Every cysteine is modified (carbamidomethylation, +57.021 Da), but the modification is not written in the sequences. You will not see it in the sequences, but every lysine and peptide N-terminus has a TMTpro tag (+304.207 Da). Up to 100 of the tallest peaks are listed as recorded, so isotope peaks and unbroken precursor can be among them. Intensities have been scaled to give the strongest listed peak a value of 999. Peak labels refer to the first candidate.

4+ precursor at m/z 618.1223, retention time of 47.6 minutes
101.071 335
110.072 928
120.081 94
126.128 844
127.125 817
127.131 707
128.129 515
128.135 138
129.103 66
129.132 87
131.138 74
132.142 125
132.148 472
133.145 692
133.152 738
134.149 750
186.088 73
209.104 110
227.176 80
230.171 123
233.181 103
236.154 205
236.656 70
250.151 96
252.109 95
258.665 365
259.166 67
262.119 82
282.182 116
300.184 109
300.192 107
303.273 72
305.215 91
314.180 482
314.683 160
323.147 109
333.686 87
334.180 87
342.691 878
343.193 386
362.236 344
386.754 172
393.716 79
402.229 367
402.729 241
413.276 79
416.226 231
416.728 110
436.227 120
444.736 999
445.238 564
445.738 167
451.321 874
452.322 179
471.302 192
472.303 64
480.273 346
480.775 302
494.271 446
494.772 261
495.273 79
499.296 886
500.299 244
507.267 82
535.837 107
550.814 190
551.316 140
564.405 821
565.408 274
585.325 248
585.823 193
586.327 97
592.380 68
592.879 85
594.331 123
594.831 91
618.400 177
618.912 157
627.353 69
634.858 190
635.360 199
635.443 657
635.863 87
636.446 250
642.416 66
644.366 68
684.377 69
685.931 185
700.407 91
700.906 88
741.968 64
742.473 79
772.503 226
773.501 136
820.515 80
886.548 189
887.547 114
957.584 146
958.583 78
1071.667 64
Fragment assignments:
| m/z | ion |
|---|---|
| 101.071 | immonium Q |
| 110.072 | immonium H |
| 120.081 | immonium F |
| 126.128 | reporter ion |
| 127.125 | reporter ion |
| 127.131 | reporter ion |
| 128.129 | reporter ion |
| 128.135 | reporter ion |
| 129.132 | reporter ion |
| 131.138 | reporter ion |
| 132.142 | reporter ion |
| 132.148 | reporter ion |
| 133.145 | reporter ion |
| 133.152 | reporter ion |
| 134.149 | reporter ion |
| 186.088 | int(QG) |
| 209.104 | int(HA) |
| 227.176 | int(IL) |
| 250.151 | b2++ |
| 252.109 | int(NH) |
| 262.119 | int(GFG) |
| 282.182 | int(VLS-H2O) |
| 300.192 | int(VLS) |
| 305.215 | whole tag |
| 314.180 | b3++ |
| 314.683 | b3++ isotope |
| 323.147 | int(HQG) |
| 333.686 | b4-H2O++ |
| 334.180 | b4-NH3++ |
| 342.691 | b4++ |
| 343.193 | b4++ isotope |
| 362.236 | b1 |
| 386.754 | y4++ |
| 413.276 | int(LSVI) |
| 416.226 | b5++ |
| 416.728 | b5++ isotope |
| 436.227 | b6-NH3++ |
| 444.736 | b6++ |
| 445.238 | b6++ isotope |
| 445.738 | b6++ 2nd isotope |
| 451.321 | y1 |
| 452.322 | y1 isotope |
| 471.302 | a2 |
| 472.303 | a2 isotope |
| 494.271 | b7++ |
| 494.772 | b7++ isotope |
| 495.273 | b7++ 2nd isotope |
| 499.296 | b2 |
| 500.299 | b2 isotope |
| 535.837 | y7++ |
| 550.814 | b8++ |
| 551.316 | b8++ isotope |
| 564.405 | y2 |
| 565.408 | y2 isotope |
| 585.325 | b9-H2O++ |
| 585.823 | b9-H2O++ isotope |
| 586.327 | b9-H2O++ 2nd isotope |
| 592.380 | y8++ |
| 592.879 | y8++ isotope |
| 594.331 | b9++ |
| 594.831 | b9++ isotope |
| 627.353 | b3 |
| 634.858 | b10-H2O++ |
| 635.360 | b10-H2O++ isotope |
| 635.443 | y3 |
| 635.863 | b10-H2O++ 2nd isotope |
| 636.446 | y3 isotope |
| 684.377 | b4 |
| 700.407 | b11++ |
| 700.906 | b11++ isotope |
| 741.968 | y11++ |
| 742.473 | y11++ isotope |
| 772.503 | y4 |
| 773.501 | y4 isotope |
| 886.548 | y5 |
| 887.547 | y5 isotope |
| 957.584 | y6 |
| 958.583 | y6 isotope |
Top hit: GHQGFGVLSVILANHAIK (0.99)
Formula: C101[13C]14H187N27[15N]4O28
Error: +3.6 ppm
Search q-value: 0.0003
Protein match: E3 ubiquitin-protein ligase UBR4 (UBR4, Q5T4S7)

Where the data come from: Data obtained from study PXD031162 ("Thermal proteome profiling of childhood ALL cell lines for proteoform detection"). Source organism: Homo sapiens. The protease here was trypsin. How were the spectra acquired? On Q Exactive HF, using HCD.